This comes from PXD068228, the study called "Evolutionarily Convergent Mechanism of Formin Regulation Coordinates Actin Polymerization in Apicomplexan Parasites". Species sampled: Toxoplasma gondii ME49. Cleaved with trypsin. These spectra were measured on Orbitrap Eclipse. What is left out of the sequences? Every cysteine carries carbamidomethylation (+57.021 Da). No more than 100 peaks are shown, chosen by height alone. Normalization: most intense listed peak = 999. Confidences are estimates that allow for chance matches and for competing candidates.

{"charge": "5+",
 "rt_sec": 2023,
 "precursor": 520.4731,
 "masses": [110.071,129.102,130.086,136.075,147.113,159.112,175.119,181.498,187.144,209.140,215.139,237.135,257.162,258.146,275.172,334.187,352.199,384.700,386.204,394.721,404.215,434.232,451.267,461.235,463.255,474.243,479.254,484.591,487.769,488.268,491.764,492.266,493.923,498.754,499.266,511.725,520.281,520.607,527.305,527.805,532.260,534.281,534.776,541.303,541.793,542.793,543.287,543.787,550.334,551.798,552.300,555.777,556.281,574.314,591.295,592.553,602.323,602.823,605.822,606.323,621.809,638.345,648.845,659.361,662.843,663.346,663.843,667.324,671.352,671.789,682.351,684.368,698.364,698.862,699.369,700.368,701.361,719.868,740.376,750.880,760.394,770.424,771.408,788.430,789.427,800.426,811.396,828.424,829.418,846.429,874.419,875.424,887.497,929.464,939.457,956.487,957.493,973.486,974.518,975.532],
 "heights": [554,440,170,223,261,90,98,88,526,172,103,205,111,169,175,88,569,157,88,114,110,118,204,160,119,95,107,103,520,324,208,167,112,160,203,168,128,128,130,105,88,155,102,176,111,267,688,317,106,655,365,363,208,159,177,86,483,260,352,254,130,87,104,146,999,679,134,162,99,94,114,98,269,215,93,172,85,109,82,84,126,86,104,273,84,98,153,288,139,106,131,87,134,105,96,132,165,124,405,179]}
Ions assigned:
m/z 110.071: imm. H
m/z 129.102: y1-H2O
m/z 130.086: y1-NH3
m/z 147.113: y1
m/z 187.144: a2
m/z 209.140: internal-HV-CO
m/z 215.139: b2
m/z 237.135: internal-HV
m/z 257.162: y2-H2O
m/z 258.146: y2-NH3
m/z 275.172: y2
m/z 334.187: b3-H2O
m/z 352.199: b3
m/z 386.204: y3-H2O
m/z 394.721: b7 2+
m/z 404.215: y3
m/z 451.267: b4
m/z 463.255: b8 2+
m/z 479.254: y8-NH3 2+
m/z 487.769: y8 2+
m/z 488.268: y8 2+ isotope
m/z 491.764: b9 2+
m/z 492.266: b9 2+ isotope
m/z 541.303: b10 2+
m/z 542.793: y9-H2O 2+
m/z 543.287: y9-NH3 2+
m/z 543.787: y9-NH3 2+ isotope
m/z 550.334: b5
m/z 551.798: y9 2+
m/z 552.300: y9 2+ isotope
m/z 602.323: y10 2+
m/z 602.823: y10 2+ isotope
m/z 605.822: b11 2+
m/z 606.323: b11 2+ isotope
m/z 662.843: b12 2+
m/z 663.346: b12 2+ isotope
m/z 663.843: b12 2+ 2nd isotope
m/z 698.364: b13 2+
m/z 698.862: b13 2+ isotope
m/z 699.369: b13 2+ 2nd isotope
m/z 740.376: b14-NH3 2+
m/z 771.408: y6-NH3
m/z 828.424: y15-H2O 2+
m/z 887.497: y7
First choice: TLHVVTHHGVENATQSVLRDEQK
Estimated confidence: firm, 99%
Competing matches: none
Molecular formula: C110H180N36O37; Matched intensity: 62%; Protein: Uncharacterized protein (TGME49_225690, S8G5U5); Species: Toxoplasma gondii